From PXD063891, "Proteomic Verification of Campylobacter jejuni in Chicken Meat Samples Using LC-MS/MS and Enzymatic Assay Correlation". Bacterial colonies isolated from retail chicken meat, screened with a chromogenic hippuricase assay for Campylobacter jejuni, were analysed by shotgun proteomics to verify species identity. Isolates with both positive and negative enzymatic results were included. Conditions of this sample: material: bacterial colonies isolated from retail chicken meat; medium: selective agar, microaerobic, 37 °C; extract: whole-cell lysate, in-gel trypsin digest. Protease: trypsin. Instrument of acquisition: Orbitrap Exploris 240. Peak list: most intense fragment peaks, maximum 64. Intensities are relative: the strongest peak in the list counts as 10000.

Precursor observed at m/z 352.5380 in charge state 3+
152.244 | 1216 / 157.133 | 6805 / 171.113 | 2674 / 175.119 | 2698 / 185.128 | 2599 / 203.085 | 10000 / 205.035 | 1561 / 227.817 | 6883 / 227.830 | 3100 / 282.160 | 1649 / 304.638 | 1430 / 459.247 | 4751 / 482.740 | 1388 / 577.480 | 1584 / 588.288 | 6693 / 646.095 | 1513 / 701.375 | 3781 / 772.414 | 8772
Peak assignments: y(1) +R (175.119); y(3) +FH (459.247); y(4) +E (588.288); y(5) +L (701.375); y(6) +A (772.414); b(2) +LA (185.128); a(2) (157.133); int. AV (171.113)
Peptide call: LAVALEFHR, 99%
Modified residues: none